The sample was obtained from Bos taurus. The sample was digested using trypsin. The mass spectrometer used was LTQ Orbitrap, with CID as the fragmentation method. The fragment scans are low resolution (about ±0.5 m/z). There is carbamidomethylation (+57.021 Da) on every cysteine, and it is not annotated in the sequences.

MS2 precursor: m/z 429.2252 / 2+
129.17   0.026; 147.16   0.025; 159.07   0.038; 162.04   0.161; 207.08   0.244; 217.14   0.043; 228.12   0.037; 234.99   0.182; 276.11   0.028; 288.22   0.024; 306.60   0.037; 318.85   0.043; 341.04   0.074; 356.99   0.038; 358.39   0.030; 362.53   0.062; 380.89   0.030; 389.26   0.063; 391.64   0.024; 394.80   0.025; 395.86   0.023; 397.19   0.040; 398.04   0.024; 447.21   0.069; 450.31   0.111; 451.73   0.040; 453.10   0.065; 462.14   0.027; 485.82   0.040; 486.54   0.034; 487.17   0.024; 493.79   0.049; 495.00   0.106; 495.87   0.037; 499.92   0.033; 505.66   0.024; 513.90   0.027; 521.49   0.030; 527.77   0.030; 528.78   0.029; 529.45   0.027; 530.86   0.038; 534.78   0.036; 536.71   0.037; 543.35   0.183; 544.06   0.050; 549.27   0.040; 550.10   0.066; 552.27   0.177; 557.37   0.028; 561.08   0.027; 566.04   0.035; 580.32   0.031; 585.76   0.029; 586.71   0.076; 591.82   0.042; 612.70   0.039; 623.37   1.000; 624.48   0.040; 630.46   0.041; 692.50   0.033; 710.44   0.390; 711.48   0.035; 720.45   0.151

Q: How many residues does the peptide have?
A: 7 amino acid residues.

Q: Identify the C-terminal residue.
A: Residue: lysine (K).

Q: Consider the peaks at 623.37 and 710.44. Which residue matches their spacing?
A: Gap of 87.07 observed, consistent with residue mass 87.03 for serine (S).

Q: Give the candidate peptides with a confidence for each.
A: FSAYLEK
Confidence in the match: secure
Next best: none found

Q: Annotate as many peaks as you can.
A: 129.17 y1-H2O; 147.16 y1; 207.08 a2; 217.14 b2-H2O; 234.99 b2; 276.11 y2; 288.22 b3-H2O; 389.26 y3; 552.27 y4; 623.37 y5; 624.48 y5 iso1; 710.44 y6

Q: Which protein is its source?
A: Glycogen phosphorylase, muscle form (PYGM, P79334), residues 546 to 552.

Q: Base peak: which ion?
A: What appears at m/z 623.37 is y5, namely the last 5 residues (AYLEK), charge 1+.

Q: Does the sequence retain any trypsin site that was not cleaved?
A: It has none.

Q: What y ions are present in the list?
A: y1, y2, y3, y4, y5 and y6.